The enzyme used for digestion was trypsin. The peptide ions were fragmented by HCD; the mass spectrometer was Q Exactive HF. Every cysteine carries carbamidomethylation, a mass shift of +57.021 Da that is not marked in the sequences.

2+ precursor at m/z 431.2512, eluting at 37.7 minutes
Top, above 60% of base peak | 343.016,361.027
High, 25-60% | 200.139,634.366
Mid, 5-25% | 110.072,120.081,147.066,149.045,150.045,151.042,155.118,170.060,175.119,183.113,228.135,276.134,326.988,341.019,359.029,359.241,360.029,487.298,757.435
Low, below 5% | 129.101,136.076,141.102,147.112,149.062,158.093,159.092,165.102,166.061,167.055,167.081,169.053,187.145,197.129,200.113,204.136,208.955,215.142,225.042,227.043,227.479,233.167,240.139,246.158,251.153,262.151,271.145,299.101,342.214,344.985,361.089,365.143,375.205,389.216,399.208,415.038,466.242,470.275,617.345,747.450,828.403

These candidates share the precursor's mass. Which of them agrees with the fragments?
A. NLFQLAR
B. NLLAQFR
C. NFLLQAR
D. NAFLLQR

The answer is NLFQLAR, option A. Matched fragment ions of the b and y series: 8 for A, 4 for B, 5 for C and 2 for D.

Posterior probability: 0.99
Peak assignments: 634.366 y5, 200.139 a2, 487.298 y4, 175.119 y1, 120.081 F immonium, 359.241 y3, 228.135 b2, 470.275 y4-NH3, 246.158 y2, 375.205 b3, 342.214 y3-NH3, 617.345 y5-NH3, 747.450 y6, 158.093 y1-NH3, 389.216 internal LFQ